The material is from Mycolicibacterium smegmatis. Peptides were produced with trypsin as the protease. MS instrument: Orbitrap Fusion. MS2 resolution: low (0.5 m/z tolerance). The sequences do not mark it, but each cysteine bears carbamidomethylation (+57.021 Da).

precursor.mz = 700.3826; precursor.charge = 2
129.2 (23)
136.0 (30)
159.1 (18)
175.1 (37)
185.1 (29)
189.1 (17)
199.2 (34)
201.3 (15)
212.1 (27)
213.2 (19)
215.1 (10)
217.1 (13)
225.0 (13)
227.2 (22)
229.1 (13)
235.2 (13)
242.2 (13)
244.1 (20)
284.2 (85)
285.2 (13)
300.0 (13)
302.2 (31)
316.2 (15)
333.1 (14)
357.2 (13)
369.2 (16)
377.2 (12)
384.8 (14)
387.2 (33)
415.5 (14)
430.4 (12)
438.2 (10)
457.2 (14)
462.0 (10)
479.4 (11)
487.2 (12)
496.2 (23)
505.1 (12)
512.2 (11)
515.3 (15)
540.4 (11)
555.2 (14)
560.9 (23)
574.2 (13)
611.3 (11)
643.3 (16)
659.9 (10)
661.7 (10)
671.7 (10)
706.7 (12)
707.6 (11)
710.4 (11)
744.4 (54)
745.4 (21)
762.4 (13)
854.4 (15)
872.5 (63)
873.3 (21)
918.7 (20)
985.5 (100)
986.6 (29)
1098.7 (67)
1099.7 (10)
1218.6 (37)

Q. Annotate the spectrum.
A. 175.1 y1 +R | 333.1 y3 +TG | 496.2 y4 +Y | 643.3 y5 +F | 744.4 y6 +T | 872.5 y7 +Q | 985.5 y8 +L | 1098.7 y9 +I | 189.1 b2 +ST | 302.2 b3 +I | 215.1 y2-NH3 | 854.4 y7-H2O | 284.2 b3-H2O | 387.2 a4 | 136.0 imm Y | 745.4 y6 M+1 | 873.3 y7 M+1 | 986.6 y8 M+1 | 1099.7 y9 M+1

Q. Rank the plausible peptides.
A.
#1 STIILQTFYTGR (99%)

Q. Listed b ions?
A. b2 and b3.

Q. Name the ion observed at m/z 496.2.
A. m/z 496.2, ion y4, the last 4 residues (YTGR), charge 1+.

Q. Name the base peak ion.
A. The annotation at m/z 985.5 is y8, which stands for the last 8 residues (LQTFYTGR), charge 1+.